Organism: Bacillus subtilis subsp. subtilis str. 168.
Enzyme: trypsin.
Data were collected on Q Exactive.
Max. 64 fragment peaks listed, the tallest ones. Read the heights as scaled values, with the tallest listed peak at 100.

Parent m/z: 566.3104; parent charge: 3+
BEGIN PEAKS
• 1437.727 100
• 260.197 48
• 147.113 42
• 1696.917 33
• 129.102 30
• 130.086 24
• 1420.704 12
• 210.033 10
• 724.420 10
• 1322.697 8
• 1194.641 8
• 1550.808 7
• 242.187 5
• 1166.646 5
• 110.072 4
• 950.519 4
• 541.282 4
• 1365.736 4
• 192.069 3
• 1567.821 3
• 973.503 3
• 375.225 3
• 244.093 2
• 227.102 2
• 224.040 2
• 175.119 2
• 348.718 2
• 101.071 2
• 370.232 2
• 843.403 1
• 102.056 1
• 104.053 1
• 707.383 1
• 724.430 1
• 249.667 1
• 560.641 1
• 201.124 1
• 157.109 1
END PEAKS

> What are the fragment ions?
101.071 (immonium Q), 102.056 (immonium E), 104.053 (immonium M), 129.102 (y_1-H2O), 130.086 (y_1-NH3), 147.113 (y_1), 227.102 (int. PE), 242.187 (y_2-H2O), 244.093 (int. QD), 249.667 (b_4²⁺), 260.197 (y_2), 370.232 (b_3), 375.225 (y_3), 541.282 (b_9²⁺), 724.420 (b_6), 950.519 (b_8), 973.503 (y_8), 1166.646 (a_10), 1194.641 (b_10), 1322.697 (b_11), 1420.704 (b_12-NH3), 1437.727 (b_12), 1550.808 (b_13), 1696.917 (prec)

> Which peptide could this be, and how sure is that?
  RGRKPEPEMLQDLK (99%)

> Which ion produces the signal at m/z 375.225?
The peak at m/z 375.225 belongs to y_3, i.e. the last 3 residues (DLK), charge 1+.

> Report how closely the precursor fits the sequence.
The calculated m/z comes out at 566.3103, for an error of +0.2 ppm.

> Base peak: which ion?
m/z 1437.727 is identified as b_12, representing the first 12 residues (RGRKPEPEMLQD), charge 1+.

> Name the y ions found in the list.
y1, y2, y3 and y8.